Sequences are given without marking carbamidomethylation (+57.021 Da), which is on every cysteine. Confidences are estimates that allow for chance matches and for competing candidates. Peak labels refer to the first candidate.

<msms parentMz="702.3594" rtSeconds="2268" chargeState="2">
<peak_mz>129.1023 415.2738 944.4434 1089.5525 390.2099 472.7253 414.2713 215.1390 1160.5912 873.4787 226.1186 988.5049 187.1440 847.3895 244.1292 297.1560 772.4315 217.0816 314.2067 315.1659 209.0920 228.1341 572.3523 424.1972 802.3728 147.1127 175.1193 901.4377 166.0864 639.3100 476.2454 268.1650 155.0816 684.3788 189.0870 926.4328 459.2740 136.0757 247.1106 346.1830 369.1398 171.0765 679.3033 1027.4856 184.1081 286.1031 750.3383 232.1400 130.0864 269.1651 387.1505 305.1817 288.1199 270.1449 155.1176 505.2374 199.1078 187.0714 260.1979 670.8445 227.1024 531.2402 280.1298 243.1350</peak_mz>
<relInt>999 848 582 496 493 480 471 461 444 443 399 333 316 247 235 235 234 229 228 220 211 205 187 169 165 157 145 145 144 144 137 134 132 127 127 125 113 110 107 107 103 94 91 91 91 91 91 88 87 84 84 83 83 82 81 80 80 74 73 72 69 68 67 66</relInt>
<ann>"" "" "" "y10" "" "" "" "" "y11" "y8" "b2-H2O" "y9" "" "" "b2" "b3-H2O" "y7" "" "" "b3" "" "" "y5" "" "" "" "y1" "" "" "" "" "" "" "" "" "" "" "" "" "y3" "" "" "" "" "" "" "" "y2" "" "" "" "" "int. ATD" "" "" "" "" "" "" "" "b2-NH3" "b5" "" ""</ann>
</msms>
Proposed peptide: DKATDTAEIINGR, probability 0.99
Precursor mass error: -0.7 ppm | Intensity explained: 29% | Cleavages seen: 9 of 12 | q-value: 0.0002 | Organism: Treponema denticola

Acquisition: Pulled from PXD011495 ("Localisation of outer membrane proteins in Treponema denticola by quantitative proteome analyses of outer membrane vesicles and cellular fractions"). Source species: Treponema denticola ATCC 35405. Label-free proteomics of Treponema denticola outer membrane vesicles and cellular fractions to localise outer membrane proteins and lipoproteins. Whole cell samples are compared with other fractions across replicates. Experimental condition: strain: ATCC 35405. Protease: trypsin. The mass spectrometer used for acquisition was Q Exactive.